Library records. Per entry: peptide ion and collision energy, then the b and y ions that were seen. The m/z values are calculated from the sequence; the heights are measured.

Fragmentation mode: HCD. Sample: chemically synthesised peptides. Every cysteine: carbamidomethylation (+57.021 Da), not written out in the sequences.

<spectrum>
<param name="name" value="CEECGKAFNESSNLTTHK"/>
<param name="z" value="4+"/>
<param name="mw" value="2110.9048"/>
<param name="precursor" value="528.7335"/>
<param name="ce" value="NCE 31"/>
<masses>147.113 243.637 284.172 290.081 300.179 357.201 385.219 400.717 418.157 419.123 444.233 486.267 491.691 548.713 565.775 579.154 599.351 613.234 636.175 656.750 713.394 764.270 767.386 800.426 835.307 887.458 982.376 1016.501</masses>
<heights>277 33 457 518 93 94 408 38 44 296 82 999 94 284 34 117 386 254 39 97 395 40 36 351 90 166 108 33</heights>
<assignment>"y1" "y4 2+" "y2" "b2" "y5 2+" "y6 2+" "y3" "y7 2+" "b7 2+" "b3" "y8 2+" "y4" "b8 2+" "b9 2+" "y10 2+" "b4" "y5" "b10 2+" "b5" "b11 2+" "y6" "b6" "y14 2+" "y7" "b7" "y8" "b8" "y9"</assignment>
</spectrum>

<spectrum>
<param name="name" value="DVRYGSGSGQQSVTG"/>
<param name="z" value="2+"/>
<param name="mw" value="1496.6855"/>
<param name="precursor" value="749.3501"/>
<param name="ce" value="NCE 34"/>
<masses>177.087 215.103 276.155 371.204 411.691 440.201 504.231 534.267 568.260 591.289 611.776 678.321 711.834 735.342 822.374 879.396 1007.454 1135.513 1222.545 1283.597 1321.613</masses>
<heights>778 103 24 447 38 112 129 117 172 153 172 241 49 266 552 462 999 342 365 36 174</heights>
<assignment>"y2" "b2" "y3" "b3" "b8 2+" "b9 2+" "b10 2+" "b4" "b11 2+" "b5" "b12 2+" "b6" "b14 2+" "b7" "b8" "b9" "b10" "b11" "b12" "y13" "b13"</assignment>
</spectrum>

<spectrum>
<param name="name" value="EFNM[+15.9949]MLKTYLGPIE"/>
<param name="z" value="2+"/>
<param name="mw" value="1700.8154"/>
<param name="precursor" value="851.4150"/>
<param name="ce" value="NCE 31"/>
<masses>148.060 261.145 277.118 358.197 391.161 415.219 528.303 538.197 669.237 782.321 786.894 910.416 920.509 1011.464 1033.593 1164.633 1174.527 1287.611 1311.669 1344.633 1425.712</masses>
<heights>262 242 182 999 423 798 144 76 152 146 51 51 344 163 186 111 154 155 82 225 80</heights>
<assignment>"y1" "y2" "b2" "y3" "b3" "y4" "y5" "b4" "b5" "b6" "y13 2+" "b7" "y8" "b8" "y9" "y10" "b9" "b10" "y11" "b11" "y12"</assignment>
</spectrum>

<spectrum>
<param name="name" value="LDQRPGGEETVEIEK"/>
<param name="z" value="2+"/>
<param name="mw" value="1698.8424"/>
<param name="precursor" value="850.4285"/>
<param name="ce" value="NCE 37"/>
<masses>147.113 276.155 389.239 491.733 513.278 518.282 542.257 853.416 982.459 1083.506 1311.618</masses>
<heights>569 564 184 211 241 210 362 185 418 999 948</heights>
<assignment>"y1" "y2" "y3" "b9 2+" "b4" "y4" "b10 2+" "b8" "b9" "b10" "b12"</assignment>
</spectrum>